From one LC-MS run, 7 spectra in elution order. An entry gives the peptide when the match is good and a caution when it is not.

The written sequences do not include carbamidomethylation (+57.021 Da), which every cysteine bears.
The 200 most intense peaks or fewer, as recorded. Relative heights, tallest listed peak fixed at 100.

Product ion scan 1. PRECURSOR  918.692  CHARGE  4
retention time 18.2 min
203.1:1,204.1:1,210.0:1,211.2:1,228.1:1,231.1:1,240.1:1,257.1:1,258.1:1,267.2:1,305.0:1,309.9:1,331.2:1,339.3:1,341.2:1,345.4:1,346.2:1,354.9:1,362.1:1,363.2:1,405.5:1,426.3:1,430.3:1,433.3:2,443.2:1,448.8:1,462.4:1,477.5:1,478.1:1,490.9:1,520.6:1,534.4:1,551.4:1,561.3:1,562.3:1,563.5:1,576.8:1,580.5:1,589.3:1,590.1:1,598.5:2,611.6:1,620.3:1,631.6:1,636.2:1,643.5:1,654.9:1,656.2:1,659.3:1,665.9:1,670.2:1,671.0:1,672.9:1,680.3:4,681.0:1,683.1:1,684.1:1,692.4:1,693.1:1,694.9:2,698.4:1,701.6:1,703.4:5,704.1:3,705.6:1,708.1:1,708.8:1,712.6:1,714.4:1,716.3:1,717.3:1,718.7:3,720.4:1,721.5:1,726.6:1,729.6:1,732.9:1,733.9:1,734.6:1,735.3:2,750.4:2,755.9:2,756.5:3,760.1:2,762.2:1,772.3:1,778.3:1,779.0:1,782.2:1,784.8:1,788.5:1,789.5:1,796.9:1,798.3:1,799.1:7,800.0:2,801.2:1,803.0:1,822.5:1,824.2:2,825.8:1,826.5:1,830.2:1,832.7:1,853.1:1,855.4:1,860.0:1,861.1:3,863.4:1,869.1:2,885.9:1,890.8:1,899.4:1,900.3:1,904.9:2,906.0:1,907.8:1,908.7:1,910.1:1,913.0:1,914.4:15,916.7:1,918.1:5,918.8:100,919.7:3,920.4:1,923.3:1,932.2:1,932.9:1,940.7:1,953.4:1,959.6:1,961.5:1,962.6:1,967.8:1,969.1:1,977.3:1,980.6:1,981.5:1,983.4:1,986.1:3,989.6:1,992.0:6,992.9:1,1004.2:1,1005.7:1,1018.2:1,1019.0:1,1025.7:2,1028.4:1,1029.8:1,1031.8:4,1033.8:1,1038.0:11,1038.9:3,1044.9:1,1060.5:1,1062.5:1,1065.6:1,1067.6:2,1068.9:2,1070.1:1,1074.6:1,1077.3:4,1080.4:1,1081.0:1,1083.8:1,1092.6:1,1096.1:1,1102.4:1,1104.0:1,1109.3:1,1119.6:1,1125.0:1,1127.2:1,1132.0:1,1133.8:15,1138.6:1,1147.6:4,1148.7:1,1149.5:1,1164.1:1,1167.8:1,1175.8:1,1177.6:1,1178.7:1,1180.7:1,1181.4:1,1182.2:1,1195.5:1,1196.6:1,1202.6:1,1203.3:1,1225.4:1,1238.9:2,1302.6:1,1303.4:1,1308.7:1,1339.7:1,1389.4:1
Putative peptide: MVDSKHPEYDHEKPDQSEIPLQSGTNKFASQK at M+1
Confidence: 0.99
Other possibilities: none
Mods: none | Formula: C158H244N44O55S | Intensity explained: 28% | Protein's organism: Caenorhabditis elegans | Residues the ladder does not order: M1-V2, S4-K5, P7-D10, E12-K13, P14-D15, Q16-E18, S23-T25, N26-K27, F28-K32
Annotation: 580.5: y(5); 822.5: y(7); 1067.6: y(10); 1195.5: y(11); 598.5: y(11)(2+); 1308.7: y(12); 703.4: y(13)(2+); 760.1: y(14)(2+); 1038.0: y(19)(2+); 992.0: y(26)(3+); 1147.6: y(30)(3+); 231.1: b(2); 346.2: b(3); 561.3: b(5); 1202.6: b(10); 1339.7: b(11); 799.1: b(13)(2+); 904.9: b(15)(2+); 1077.3: b(18)(2+); 718.7: b(18)(3+); 1133.8: b(19)(2+); 1238.9: b(21)(2+); 869.1: b(22)(3+); 680.3: b(6)-H2O; 914.4: parent-H2O(4+); 1196.6: y(11)+i

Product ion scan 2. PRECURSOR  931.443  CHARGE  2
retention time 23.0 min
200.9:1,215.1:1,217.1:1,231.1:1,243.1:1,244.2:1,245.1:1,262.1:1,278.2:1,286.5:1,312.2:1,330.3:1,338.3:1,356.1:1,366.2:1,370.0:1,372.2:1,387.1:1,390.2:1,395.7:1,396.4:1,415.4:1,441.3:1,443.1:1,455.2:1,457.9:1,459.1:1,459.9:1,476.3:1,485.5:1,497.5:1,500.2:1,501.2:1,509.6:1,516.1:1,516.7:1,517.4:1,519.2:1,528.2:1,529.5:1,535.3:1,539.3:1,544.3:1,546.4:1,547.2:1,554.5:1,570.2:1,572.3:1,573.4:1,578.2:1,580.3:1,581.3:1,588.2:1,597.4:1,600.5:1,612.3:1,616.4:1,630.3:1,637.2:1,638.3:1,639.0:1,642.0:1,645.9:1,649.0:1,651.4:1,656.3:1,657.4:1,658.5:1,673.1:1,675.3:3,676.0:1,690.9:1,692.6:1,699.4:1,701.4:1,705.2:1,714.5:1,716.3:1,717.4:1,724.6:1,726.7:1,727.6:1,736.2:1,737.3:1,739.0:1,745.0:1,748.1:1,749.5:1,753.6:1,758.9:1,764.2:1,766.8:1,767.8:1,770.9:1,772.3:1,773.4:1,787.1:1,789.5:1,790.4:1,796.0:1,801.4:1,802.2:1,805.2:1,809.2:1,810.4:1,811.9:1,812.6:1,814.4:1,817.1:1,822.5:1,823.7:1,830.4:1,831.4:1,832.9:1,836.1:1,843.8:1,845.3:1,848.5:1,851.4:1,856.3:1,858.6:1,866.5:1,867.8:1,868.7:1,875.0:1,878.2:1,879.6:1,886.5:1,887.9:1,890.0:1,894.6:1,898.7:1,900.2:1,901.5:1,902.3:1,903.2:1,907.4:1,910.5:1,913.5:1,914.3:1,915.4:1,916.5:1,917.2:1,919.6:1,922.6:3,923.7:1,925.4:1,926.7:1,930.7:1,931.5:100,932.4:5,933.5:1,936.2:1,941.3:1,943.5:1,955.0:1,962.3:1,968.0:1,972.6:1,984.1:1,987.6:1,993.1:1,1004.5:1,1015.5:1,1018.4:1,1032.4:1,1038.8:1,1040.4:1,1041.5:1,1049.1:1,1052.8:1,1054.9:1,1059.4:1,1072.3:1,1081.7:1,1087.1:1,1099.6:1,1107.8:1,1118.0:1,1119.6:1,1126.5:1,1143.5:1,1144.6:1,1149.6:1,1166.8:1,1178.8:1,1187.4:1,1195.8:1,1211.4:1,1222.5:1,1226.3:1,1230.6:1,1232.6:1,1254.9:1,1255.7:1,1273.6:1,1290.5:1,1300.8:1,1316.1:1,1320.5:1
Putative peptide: ISELEEELEN[+0.9840]ERQSR
Confidence: 0.99
Other possibilities: none
Mods: deamidation on N10 | Formula: C75H124N22O33 | Intensity explained: 13% | Protein's organism: Caenorhabditis elegans | Residues the ladder does not order: L4-E5, S14-R15
Annotation: 262.1: y(2); 390.2: y(3); 546.4: y(4); 675.3: y(5); 790.4: y(6); 516.7: y(8)(2+); 581.3: y(9)(2+); 645.9: y(10)(2+); 766.8: y(12)(2+); 831.4: y(13)(2+); 875.0: y(14)(2+); 330.3: b(3); 572.3: b(5); 701.4: b(6); 830.4: b(7); 943.5: b(8); 1187.4: b(10); 372.2: y(3)-H2O; 657.4: y(5)-H2O; 773.4: y(6)-NH3; 901.5: y(7)-H2O; 1015.5: y(8)-NH3; 1144.6: y(9)-NH3; 1273.6: y(10)-NH3; 312.2: b(3)-H2O; 925.4: b(8)-H2O; 544.3: a(5); 922.6: parent-H2O(2+); 547.2: y(4)+i; 573.4: b(5)+i

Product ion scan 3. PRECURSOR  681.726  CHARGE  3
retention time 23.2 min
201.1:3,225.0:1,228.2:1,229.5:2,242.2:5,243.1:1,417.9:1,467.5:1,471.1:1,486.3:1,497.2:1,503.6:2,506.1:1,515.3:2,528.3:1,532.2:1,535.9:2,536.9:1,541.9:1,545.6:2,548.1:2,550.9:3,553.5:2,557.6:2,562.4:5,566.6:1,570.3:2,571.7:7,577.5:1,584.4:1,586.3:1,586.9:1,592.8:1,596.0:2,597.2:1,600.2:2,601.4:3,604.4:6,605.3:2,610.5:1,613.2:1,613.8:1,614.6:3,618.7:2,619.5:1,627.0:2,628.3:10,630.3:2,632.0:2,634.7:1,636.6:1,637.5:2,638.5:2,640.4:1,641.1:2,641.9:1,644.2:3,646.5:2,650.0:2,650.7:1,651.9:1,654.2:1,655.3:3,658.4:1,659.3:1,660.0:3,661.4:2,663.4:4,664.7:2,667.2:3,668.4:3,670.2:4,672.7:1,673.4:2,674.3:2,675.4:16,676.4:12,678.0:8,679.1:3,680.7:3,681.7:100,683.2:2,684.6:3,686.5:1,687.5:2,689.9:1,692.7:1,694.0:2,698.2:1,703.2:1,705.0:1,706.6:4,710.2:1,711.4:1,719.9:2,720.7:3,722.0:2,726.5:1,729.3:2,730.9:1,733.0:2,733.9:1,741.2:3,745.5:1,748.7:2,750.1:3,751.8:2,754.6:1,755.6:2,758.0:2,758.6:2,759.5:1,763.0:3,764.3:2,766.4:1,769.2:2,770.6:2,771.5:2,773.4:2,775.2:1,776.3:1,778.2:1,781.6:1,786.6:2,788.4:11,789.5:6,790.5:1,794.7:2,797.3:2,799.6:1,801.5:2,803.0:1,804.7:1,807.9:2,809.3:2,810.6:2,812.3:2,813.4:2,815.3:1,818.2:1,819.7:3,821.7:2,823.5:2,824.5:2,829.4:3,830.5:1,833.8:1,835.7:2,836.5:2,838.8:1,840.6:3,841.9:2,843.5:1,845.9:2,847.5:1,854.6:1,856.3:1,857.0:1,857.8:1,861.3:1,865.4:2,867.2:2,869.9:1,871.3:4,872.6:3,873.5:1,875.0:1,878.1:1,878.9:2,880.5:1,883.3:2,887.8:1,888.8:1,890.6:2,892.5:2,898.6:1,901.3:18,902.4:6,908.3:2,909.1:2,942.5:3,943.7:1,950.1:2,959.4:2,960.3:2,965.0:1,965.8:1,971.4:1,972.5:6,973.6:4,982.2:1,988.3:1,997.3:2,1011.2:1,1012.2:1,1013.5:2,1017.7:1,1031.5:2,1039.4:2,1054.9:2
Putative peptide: LQGTKVEDAKALIATSQLR at M+1
Confidence: 0.99
Other possibilities: none
Mods: none | Formula: C88H156N26O29 | Intensity explained: 17% | Protein's organism: Caenorhabditis elegans | Residues the ladder does not order: L1-Q2, G3-K5, V6-D8, S16-R19
Annotation: 604.4: y(5); 788.4: y(7); 972.5: y(9); 550.9: y(10)(2+); 758.0: y(14)(2+); 242.2: b(2); 528.3: b(5); 871.3: b(8); 942.5: b(9); 535.9: b(10)(2+); 571.7: b(11)(2+); 628.3: b(12)(2+); 684.6: b(13)(2+); 719.9: b(14)(2+); 770.6: b(15)(2+); 901.3: y(17)(2+) or y(8); 605.3: y(5)+i; 789.5: y(7)+i; 973.6: y(9)+i

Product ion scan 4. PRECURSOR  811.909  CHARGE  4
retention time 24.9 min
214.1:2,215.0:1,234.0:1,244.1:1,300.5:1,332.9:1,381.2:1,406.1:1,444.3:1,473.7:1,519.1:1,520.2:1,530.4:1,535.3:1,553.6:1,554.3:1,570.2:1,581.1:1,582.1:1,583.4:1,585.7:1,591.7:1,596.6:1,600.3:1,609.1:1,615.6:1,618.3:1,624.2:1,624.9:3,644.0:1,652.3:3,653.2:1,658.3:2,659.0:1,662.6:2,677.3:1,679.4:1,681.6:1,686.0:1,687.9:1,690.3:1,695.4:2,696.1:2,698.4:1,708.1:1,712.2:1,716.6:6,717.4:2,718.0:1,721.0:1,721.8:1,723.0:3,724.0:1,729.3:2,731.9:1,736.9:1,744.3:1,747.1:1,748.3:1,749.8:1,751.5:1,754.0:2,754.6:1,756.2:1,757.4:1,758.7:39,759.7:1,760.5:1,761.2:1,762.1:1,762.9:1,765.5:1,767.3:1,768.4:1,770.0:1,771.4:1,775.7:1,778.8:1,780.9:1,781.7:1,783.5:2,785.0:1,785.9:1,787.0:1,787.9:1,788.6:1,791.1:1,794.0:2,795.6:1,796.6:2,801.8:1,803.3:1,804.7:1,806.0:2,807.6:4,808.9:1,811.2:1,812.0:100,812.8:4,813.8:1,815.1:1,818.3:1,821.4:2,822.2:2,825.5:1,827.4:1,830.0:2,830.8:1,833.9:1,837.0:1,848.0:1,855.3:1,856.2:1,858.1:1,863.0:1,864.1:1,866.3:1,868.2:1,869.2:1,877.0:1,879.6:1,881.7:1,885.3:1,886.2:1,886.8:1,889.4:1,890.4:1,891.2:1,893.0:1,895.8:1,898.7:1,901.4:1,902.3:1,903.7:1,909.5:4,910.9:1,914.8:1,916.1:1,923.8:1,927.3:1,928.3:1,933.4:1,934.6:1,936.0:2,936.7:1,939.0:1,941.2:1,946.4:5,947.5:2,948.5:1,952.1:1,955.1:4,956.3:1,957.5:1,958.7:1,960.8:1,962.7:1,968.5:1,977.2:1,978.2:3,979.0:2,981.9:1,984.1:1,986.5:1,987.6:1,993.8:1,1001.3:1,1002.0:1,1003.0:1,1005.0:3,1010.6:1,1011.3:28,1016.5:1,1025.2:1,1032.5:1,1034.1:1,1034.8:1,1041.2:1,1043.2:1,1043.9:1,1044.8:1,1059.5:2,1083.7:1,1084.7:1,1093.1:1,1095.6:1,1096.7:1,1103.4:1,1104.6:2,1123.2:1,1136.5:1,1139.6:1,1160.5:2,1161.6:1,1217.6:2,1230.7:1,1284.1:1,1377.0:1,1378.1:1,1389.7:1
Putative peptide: NVPAHCSPAFRDIHPGDLVTIGECRPLSK at M+1
Confidence: 0.99
Other possibilities: none
Mods: only the fixed ones | Formula: C140H223N43O42S2 | Intensity explained: 15% | Protein's organism: Caenorhabditis elegans | Residues the ladder does not order: N1-V2, P3-A4, C6-D17, L18-V19, C24-K29
Annotation: 760.5: y(6); 889.4: y(7); 946.4: y(8); 1059.5: y(9); 1160.5: y(10); 909.5: y(24)(3+); 955.1: y(25)(3+); 1011.3: y(27)(3+); 214.1: b(2); 519.1: b(5); 624.9: b(17)(3+); 947.5: y(8)+i; 1161.6: y(10)+i

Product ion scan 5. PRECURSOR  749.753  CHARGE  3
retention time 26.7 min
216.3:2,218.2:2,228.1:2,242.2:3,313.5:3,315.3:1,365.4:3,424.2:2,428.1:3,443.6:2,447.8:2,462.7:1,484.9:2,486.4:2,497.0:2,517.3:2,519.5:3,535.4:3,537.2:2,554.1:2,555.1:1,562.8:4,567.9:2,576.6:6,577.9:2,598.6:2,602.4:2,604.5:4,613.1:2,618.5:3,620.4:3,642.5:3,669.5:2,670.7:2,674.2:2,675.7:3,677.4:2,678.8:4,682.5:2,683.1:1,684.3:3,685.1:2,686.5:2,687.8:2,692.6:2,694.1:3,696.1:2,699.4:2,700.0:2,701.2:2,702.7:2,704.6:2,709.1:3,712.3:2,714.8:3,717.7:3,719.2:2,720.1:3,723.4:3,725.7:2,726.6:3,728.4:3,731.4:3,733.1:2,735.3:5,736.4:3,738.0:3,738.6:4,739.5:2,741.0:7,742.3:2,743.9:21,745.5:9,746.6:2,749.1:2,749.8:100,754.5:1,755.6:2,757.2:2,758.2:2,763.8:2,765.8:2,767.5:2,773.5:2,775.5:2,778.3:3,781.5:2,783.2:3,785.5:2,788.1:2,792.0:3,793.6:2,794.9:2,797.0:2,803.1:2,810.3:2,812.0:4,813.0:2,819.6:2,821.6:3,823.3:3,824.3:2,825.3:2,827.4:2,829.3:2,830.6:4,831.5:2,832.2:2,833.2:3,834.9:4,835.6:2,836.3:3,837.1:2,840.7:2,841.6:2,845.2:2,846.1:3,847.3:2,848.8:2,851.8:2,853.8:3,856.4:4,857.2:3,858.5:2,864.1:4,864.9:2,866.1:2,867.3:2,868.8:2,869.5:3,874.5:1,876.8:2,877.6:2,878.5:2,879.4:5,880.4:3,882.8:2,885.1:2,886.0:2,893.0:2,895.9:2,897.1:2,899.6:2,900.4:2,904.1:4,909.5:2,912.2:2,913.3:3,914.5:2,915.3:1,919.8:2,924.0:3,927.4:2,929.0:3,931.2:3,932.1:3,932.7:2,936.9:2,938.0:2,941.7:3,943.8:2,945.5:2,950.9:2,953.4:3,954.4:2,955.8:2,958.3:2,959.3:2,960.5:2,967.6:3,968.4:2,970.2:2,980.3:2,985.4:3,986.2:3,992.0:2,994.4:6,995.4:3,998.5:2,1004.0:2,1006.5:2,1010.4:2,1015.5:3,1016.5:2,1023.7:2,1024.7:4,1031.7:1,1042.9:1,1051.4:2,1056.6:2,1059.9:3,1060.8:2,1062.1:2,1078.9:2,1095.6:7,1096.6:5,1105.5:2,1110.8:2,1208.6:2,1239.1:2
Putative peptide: KALQLKVQELTDTNEGLFAK at M+1
Confidence: 0.99
Other possibilities: none
Mods: none | Formula: C100H168N26O32 | Intensity explained: 9% | Protein's organism: Caenorhabditis elegans | Residues the ladder does not order: K1-L3, Q4-K6, L17-F18, A19-K20
Annotation: 218.2: y(2); 778.3: y(7); 879.4: y(8); 994.4: y(9); 1095.6: y(10); 1208.6: y(11); 669.5: y(12)(2+); 967.6: y(17)(2+); 682.5: b(6); 781.5: b(7); 909.5: b(8); 792.0: b(14)(2+); 856.4: b(15)(2+); 885.1: b(16)(2+); 880.4: y(8)+i; 995.4: y(9)+i; 1096.6: y(10)+i

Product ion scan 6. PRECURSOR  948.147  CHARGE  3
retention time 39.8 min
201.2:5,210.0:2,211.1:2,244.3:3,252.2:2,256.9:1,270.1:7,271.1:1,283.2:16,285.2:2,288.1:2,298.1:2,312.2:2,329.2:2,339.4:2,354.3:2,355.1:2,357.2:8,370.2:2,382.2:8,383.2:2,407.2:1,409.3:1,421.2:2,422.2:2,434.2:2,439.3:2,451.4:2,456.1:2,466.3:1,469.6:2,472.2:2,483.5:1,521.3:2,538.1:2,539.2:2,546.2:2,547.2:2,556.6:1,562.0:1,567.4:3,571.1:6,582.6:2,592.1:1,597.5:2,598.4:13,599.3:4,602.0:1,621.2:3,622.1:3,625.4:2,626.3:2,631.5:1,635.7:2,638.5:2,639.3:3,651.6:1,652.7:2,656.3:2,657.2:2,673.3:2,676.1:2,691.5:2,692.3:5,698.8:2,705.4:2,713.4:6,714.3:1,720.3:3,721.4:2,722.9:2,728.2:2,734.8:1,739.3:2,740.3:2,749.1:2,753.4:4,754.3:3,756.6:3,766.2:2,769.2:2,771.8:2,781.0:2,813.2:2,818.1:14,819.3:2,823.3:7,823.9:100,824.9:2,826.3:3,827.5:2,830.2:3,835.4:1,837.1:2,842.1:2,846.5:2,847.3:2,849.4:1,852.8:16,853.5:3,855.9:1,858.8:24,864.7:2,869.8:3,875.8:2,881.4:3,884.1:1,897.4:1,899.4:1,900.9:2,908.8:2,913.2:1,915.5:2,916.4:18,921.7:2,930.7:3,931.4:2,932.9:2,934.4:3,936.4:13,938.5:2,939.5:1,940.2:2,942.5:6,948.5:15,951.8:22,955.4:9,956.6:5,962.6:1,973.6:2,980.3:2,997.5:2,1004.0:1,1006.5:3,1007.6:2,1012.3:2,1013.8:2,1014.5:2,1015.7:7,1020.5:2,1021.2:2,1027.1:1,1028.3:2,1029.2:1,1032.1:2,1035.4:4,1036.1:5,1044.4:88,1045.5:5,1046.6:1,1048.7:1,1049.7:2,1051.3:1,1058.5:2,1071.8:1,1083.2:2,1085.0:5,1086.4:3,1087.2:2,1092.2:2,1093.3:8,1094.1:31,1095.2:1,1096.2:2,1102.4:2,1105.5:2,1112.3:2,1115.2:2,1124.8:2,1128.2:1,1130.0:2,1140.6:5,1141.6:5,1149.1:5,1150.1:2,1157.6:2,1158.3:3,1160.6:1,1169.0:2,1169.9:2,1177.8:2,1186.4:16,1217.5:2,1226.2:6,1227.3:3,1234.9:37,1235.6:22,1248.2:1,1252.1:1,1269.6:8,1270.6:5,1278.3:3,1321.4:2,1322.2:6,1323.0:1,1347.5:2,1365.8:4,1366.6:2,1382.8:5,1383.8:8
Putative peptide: ISSSPGQVGQAN[+0.9840]GYILEGKELDFYLR
Confidence: 0.65
Other possibilities: none
Annotation: 598.4: y(4); 713.4: y(5); 826.3: y(6); 955.4: y(7); 1140.6: y(9); 1269.6: y(10); 1382.8: y(11); 858.8: y(14)(2+); 916.4: y(15)(2+); 951.8: y(16)(2+); 1044.4: y(18)(2+); 1093.3: y(19)(2+); 1186.4: y(21)(2+); 1234.9: y(22)(2+); 823.9: y(22)(3+); 852.8: y(23)(3+); 201.2: b(2); 639.3: b(7)-H2O; 599.3: y(4)+i; 714.3: y(5)+i; 956.6: y(7)+i; 1270.6: y(10)+i

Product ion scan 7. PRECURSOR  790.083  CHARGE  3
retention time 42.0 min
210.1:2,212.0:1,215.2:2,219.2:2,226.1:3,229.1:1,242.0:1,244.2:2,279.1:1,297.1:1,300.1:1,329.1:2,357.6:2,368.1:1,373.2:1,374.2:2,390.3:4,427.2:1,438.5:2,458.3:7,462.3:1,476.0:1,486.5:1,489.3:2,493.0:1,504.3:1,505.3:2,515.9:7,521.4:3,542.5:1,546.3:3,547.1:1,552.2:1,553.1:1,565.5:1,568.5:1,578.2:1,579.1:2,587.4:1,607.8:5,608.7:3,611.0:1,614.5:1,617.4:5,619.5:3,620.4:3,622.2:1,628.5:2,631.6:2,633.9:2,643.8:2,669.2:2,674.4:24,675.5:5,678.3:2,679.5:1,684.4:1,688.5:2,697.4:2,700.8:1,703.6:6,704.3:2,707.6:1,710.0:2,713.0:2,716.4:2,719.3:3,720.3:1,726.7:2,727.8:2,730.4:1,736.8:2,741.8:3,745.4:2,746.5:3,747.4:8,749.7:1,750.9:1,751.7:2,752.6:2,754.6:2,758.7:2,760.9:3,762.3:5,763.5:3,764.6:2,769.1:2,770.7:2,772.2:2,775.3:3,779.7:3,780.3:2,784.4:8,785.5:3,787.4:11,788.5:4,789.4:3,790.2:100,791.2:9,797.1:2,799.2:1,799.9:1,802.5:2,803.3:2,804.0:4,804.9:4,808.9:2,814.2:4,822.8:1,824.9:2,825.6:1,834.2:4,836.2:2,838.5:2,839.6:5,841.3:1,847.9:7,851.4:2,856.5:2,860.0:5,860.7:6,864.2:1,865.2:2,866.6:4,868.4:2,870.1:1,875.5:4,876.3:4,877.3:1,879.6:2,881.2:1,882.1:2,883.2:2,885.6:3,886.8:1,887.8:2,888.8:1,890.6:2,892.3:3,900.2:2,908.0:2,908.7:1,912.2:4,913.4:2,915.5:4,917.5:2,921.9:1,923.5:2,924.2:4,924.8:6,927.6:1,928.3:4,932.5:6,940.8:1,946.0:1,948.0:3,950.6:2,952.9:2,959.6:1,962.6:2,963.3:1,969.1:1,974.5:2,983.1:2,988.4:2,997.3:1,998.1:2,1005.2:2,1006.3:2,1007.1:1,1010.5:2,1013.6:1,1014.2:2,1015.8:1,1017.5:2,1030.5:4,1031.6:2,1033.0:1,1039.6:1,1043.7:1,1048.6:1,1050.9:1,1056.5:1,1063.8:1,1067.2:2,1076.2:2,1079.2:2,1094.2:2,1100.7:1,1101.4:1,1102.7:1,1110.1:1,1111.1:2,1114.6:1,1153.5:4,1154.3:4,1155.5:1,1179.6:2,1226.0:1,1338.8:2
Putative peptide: SGDNFKLIYDLADKLGAGVGASR at M+1
Confidence: 0.99
Other possibilities: none
Mods: none | Formula: C104H167N29O34 | Intensity explained: 22% | Protein's organism: Caenorhabditis elegans | Residues the ladder does not order: S1-N4, Y9-D10, G20-R23
Annotation: 390.3: y(4); 489.3: y(5); 546.3: y(6); 617.4: y(7); 674.4: y(8); 787.4: y(9); 915.5: y(10); 458.3: y(10)(2+); 1030.5: y(11); 515.9: y(11)(2+); 607.8: y(13)(2+); 860.0: y(17)(2+); 924.2: y(18)(2+); 374.2: b(4); 762.3: b(7); 875.5: b(8); 1153.5: b(10); 633.9: b(11)(2+); 847.9: b(15)(2+); 242.0: b(3)-H2O; 675.5: y(8)+i; 763.5: b(7)+i; 788.5: y(9)+i; 1031.6: y(11)+i; 1154.3: b(10)+i

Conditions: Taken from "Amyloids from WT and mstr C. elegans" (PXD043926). Species: Caenorhabditis elegans. The sample: strain: N2; genotype: wild type; material: whole worms; time: young adult; extract: amyloid enrichment (water-recovered, NaCl-precipitated insoluble fraction). Peptides were generated by digestion with trypsin. Fragmentation: HCD; instrument: Orbitrap Fusion Lumos. Fragments were measured at unit resolution, so match them within 0.5 m/z.